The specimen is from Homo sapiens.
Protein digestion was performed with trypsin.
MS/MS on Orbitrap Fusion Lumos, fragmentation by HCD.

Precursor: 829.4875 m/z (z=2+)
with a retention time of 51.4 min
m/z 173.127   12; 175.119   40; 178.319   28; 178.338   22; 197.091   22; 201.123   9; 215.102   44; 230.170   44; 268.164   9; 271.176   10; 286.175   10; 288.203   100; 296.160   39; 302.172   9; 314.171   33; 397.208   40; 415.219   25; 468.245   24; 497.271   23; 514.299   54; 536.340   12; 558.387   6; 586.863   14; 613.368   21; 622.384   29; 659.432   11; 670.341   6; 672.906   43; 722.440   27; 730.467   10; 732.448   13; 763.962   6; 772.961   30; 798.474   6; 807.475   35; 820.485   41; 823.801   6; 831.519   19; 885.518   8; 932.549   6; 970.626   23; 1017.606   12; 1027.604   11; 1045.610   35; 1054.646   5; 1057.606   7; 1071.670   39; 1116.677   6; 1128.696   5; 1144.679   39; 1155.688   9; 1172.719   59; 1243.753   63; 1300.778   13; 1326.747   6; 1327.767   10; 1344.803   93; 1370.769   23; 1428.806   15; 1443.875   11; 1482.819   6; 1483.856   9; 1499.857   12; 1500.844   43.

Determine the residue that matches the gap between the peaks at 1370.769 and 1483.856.
The difference is 113.087, which corresponds to leucine or isoleucine (L/I), residue mass 113.084.

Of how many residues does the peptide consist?
It contains 13 residues.

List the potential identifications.
[Acetyl]-ATVTATTK[TMT6plex]VPEIR (0.99)

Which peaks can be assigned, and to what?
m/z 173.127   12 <internal TV-CO>; 175.119   40 <y(1)>; 178.319   28 <?>; 178.338   22 <?>; 197.091   22 <b(2)-H2O>; 201.123   9 <internal TV>; 215.102   44 <b(2)>; 230.170   44 <whole tag>; 268.164   9 <?>; 271.176   10 <y(2)-NH3>; 286.175   10 <a(3)>; 288.203   100 <y(2)>; 296.160   39 <b(3)-H2O>; 302.172   9 <internal TVT>; 314.171   33 <b(3)>; 397.208   40 <b(4)-H2O>; 415.219   25 <b(4)>; 468.245   24 <b(5)-H2O>; 497.271   23 <y(4)-NH3>; 514.299   54 <y(4)>; 536.340   12 <y(7)++>; 558.387   6 <?>; 586.863   14 <y(8)++>; 613.368   21 <y(5)>; 622.384   29 <y(9)++>; 659.432   11 <internal TTK[TMT6plex]V>; 670.341   6 <b(7)-H2O>; 672.906   43 <y(10)++>; 722.440   27 <y(11)++>; 730.467   10 <?>; 732.448   13 <?>; 763.962   6 <y(12)-H2O++>; 772.961   30 <y(12)++>; 798.474   6 <?>; 807.475   35 <?>; 820.485   41 <precursor-H2O++>; 823.801   6 <?>; 831.519   19 <?>; 885.518   8 <?>; 932.549   6 <?>; 970.626   23 <y(6)>; 1017.606   12 <?>; 1027.604   11 <b(8)-H2O>; 1045.610   35 <b(8)>; 1054.646   5 <y(7)-NH3>; 1057.606   7 <?>; 1071.670   39 <y(7)>; 1116.677   6 <a(9)>; 1128.696   5 <?>; 1144.679   39 <b(9)>; 1155.688   9 <y(8)-NH3>; 1172.719   59 <y(8)>; 1243.753   63 <y(9)>; 1300.778   13 <?>; 1326.747   6 <?>; 1327.767   10 <y(10)-NH3>; 1344.803   93 <y(10)>; 1370.769   23 <b(11)>; 1428.806   15 <?>; 1443.875   11 <y(11)>; 1482.819   6 <?>; 1483.856   9 <b(12)>; 1499.857   12 <?>; 1500.844   43 <?>.

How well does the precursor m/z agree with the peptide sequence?
Calculated m/z: 829.4879; error: -0.5 ppm.